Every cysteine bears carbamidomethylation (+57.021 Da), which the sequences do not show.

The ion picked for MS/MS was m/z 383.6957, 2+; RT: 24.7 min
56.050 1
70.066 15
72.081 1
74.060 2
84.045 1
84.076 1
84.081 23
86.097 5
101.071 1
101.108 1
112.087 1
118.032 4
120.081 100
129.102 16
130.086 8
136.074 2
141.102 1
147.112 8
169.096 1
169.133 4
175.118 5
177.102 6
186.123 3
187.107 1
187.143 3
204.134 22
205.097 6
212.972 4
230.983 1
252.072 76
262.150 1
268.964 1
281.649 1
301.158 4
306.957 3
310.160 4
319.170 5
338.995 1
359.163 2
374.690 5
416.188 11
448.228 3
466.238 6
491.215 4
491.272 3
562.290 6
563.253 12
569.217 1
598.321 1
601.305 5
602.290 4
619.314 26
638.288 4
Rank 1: KDGFGSR (prob. 0.65); GKDFSGR (prob. 0.25)
Identified fragments (first sequence): 84.081 -> imm K-NH3 | 101.108 -> a1 | 112.087 -> imm R-NH3 | 120.081 -> imm F | 175.118 -> y1 | 262.150 -> y2 | 301.158 -> y3-H2O | 319.170 -> y3 | 374.690 -> parent-H2O^2 | 448.228 -> y4-H2O | 466.238 -> y4 | 638.288 -> y6

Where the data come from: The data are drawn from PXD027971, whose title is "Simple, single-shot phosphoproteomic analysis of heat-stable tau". The study's record names Macaca mulatta and Rattus norvegicus. Recorded for this sample: material: dorsolateral prefrontal cortex; time: 19.5 years of age; age group: aged, low tau phosphorylation; extract: heat-stable fraction, total lysate (unenriched). Digested with trypsin. Data acquired on Q Exactive.